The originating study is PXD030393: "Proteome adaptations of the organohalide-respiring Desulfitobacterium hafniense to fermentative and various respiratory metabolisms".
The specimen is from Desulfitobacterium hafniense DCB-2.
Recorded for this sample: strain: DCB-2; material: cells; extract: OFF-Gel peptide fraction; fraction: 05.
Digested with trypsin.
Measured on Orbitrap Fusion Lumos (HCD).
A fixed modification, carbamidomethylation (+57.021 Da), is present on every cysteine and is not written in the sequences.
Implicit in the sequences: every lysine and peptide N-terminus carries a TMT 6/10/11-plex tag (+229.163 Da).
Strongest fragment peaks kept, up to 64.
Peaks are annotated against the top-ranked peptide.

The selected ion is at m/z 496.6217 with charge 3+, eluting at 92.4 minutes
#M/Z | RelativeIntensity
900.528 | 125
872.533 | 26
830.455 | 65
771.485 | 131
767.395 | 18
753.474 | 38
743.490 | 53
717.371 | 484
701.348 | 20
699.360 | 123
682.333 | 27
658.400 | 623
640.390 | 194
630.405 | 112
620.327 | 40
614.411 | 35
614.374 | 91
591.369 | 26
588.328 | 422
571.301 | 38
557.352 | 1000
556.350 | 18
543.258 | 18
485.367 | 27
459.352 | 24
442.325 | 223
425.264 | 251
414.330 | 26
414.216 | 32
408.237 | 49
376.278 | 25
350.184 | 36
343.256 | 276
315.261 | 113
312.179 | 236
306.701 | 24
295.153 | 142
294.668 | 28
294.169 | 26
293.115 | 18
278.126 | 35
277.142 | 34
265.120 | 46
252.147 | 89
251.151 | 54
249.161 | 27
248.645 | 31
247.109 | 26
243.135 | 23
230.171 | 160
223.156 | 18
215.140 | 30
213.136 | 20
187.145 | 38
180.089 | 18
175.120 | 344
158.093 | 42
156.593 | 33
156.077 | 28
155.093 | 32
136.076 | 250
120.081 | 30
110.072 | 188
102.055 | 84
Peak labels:
| m/z | ion |
|---|---|
| 175.120 | y1 |
| 312.179 | y2 |
| 156.593 | y2 2+ |
| 425.264 | y3 |
| 213.136 | y3 2+ |
| 588.328 | y4 |
| 294.668 | y4 2+ |
| 717.371 | y5 |
| 830.455 | y6 |
| 343.256 | b1 |
| 442.325 | b2 |
| 557.352 | b3 |
| 658.400 | b4 |
| 771.485 | b5 |
| 900.528 | b6 |
| 158.093 | y1-NH3 |
| 294.169 | y2-H2O |
| 295.153 | y2-NH3 |
| 408.237 | y3-NH3 |
| 571.301 | y4-NH3 |
| 699.360 | y5-H2O |
| 350.184 | y5-H2O 2+ |
| 640.390 | b4-H2O |
| 753.474 | b5-H2O |
| 315.261 | a1 |
| 414.330 | a2 |
| 630.405 | a4 |
| 743.490 | a5 |
| 872.533 | a6 |
| 187.145 | int TL-CO |
| 215.140 | int TL |
| 223.156 | int LH-CO |
| 243.135 | int LE |
| 251.151 | int LH |
| 265.120 | int EY-CO |
| 293.115 | int EY |
| 414.216 | int YLH |
| 543.258 | int EYLH |
| 102.055 | immonium E |
| 110.072 | immonium H |
| 136.076 | immonium Y |
| 230.171 | tag ion |
Likeliest peptide: IVDTLEYLHR
Probability: 99%
Competing matches: none close
Elemental formula: C65[13C]4H111N16[15N]O19
Calculated mass: 1486.8347 Da
Mass error: +5.8 ppm
Backbone bonds with an ion: 9 of 9
Source protein: DegV family protein (Dhaf_2801, B8FXA6)
Residues: 160-169